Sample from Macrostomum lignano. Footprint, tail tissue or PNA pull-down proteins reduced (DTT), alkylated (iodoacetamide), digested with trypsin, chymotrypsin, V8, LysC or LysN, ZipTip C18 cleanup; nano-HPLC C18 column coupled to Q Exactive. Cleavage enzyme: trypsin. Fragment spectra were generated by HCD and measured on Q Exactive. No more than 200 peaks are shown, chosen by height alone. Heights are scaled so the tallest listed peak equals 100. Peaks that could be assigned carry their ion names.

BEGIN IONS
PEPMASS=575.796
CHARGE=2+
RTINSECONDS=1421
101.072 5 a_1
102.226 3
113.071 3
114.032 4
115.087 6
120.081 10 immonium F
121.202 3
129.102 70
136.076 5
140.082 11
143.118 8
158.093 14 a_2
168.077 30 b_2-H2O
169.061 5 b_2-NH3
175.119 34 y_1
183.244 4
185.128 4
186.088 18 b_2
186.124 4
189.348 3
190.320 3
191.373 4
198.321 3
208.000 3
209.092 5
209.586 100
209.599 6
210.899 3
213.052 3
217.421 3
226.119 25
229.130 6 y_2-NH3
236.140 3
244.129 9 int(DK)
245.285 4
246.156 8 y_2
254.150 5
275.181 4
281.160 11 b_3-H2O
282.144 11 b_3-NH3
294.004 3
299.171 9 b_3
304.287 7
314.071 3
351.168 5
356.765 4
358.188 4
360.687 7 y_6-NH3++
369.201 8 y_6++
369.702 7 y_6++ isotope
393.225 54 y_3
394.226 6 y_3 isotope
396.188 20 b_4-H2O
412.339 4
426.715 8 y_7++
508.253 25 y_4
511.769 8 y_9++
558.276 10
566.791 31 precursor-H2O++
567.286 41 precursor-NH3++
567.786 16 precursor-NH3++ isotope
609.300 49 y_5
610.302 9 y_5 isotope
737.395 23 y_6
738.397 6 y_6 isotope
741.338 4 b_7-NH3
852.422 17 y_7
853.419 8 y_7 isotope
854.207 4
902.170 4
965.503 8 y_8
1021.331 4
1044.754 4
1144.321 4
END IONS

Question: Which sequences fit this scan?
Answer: {"QGLDKTDFAR": "99%"}